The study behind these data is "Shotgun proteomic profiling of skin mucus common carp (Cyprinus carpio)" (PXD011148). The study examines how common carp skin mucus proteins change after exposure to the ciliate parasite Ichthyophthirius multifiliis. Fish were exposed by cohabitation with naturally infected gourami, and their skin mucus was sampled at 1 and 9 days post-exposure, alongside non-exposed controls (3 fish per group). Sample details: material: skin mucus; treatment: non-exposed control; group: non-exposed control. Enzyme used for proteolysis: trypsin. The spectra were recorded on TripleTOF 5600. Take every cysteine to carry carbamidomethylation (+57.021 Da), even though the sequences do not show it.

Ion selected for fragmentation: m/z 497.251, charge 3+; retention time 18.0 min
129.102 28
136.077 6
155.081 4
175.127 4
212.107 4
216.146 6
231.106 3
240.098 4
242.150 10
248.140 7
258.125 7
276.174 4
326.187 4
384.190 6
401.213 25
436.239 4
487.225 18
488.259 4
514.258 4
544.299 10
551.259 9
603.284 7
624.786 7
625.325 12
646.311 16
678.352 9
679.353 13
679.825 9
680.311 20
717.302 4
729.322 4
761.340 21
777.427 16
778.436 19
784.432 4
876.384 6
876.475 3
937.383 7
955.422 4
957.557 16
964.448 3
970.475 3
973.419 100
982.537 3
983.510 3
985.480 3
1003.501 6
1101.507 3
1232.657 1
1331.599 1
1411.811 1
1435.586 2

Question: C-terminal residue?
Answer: Arginine, written R.

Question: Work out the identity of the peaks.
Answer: y3+ (401.213), y6+ (646.311), y7+ (761.340), y9+ (973.419), y10+ (1101.507), y10++ (551.259), y11++ (624.786), b2+ (242.150), y3-NH3+ (384.190), y9-H2O+ (955.422), y12-H2O++ (679.825), y12-NH3++ (680.311), b9-H2O+ (970.475)

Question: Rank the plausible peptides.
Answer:
- IQFKPDDGSTPER (90%)

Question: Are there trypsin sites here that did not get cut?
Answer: No, none.

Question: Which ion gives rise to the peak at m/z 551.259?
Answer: That peak, m/z 551.259, is y10++: the last 10 residues (KPDDGSTPER), charge 2+.

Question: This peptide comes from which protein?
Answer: Far upstream element-binding protein 1-like isoform X1 (LOC109083828, A0A9Q9YUM0), residues 308 to 320 (other genes whose proteins hold it: 5).

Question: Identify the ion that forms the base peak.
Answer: m/z 973.419 is due to y9+, that is, the last 9 residues (PDDGSTPER), charge 1+.